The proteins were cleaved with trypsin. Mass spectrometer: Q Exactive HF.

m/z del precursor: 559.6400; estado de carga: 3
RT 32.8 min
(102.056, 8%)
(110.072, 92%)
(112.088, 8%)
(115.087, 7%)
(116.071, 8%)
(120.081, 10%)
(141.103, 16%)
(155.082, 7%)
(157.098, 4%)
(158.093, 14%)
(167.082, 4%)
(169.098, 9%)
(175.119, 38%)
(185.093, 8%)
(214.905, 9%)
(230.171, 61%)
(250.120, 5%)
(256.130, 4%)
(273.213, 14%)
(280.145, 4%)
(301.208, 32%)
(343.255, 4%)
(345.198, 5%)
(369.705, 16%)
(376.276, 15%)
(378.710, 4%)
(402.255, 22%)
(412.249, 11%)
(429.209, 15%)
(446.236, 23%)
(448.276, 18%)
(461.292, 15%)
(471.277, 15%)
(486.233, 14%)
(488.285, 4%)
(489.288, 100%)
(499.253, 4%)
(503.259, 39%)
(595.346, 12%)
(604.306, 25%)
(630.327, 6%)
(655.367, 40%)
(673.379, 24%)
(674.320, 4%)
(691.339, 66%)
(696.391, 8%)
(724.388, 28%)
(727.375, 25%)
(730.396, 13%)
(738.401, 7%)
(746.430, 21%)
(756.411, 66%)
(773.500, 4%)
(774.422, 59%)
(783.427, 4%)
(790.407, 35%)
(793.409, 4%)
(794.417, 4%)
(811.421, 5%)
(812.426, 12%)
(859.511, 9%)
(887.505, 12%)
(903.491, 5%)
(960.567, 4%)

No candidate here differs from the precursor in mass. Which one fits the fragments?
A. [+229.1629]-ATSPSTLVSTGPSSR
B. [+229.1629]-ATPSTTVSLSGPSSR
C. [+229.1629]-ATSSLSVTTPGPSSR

Which one? A, [+229.1629]-ATSPSTLVSTGPSSR. In terms of matched b and y ions, the counts are 13 for A, 7 for B and 6 for C.

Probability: 99%
Matched peaks:
mz,ion
112.088,R-NH3 immonium
155.082,int. GP
157.098,int. SP-CO
158.093,y1-NH3
167.082,int. SP-H2O
175.119,y1
185.093,int. SP
230.171,tag ion
256.130,int. TGP
273.213,a1
301.208,b1
402.255,b2
429.209,y4-NH3
446.236,y4
461.292,a3
471.277,b3-H2O
486.233,y5-NH3
489.288,b3
503.259,y5
604.306,y6
655.367,b5-H2O
673.379,b5
691.339,y7
746.430,a6
756.411,b6-H2O
774.422,b6
790.407,y8
859.511,a7
887.505,b7
903.491,y9